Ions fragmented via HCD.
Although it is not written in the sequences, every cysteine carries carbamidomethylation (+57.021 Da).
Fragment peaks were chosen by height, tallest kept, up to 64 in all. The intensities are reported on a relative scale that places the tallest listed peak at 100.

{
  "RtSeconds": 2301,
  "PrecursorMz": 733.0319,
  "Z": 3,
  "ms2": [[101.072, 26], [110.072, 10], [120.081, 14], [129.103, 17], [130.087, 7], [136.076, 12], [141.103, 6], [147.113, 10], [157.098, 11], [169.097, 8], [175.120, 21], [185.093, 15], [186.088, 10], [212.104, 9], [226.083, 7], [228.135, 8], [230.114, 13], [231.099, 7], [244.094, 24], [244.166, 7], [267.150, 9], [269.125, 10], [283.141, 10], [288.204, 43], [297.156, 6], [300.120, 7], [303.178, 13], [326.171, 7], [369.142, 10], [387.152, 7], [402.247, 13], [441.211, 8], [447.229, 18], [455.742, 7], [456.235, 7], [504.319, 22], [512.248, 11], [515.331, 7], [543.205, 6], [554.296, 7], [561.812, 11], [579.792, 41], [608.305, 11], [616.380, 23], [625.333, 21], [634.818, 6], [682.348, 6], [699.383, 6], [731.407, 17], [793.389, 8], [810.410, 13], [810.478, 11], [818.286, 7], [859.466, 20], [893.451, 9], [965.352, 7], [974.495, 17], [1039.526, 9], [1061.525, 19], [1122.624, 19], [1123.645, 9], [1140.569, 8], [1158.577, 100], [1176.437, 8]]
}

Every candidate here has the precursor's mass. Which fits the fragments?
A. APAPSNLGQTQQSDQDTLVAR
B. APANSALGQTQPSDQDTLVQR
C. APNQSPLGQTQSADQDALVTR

Pick B, APANSALGQTQPSDQDTLVQR.

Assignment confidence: 99%
Matched peaks:
m/z 1158.577: y10
m/z 579.792: y10(2+)
m/z 101.072: immonium Q
m/z 244.094: internal DQ
m/z 616.380: y5
m/z 175.120: y1
m/z 625.333: b7
m/z 859.466: y7
m/z 1061.525: y9
m/z 974.495: y8
m/z 731.407: y6
m/z 185.093: internal PS
m/z 230.114: internal QT
m/z 810.410: b9
m/z 402.247: y3
m/z 303.178: y2
m/z 512.248: b6
m/z 157.098: internal PS-CO
m/z 608.305: b7-NH3
m/z 283.141: internal PAN
m/z 186.088: internal AN
m/z 1039.526: b11
m/z 212.104: internal QT-H2O
m/z 893.451: b10-H2O
m/z 228.135: internal VQ
m/z 793.389: b9-NH3
m/z 441.211: b5
m/z 1140.569: y10-H2O
m/z 169.097: b2
m/z 554.296: internal PANSAL
m/z 300.120: internal PSD
m/z 515.331: y4
m/z 634.818: y11-H2O(2+)
m/z 543.205: internal PSDQD
m/z 141.103: a2
m/z 682.348: b8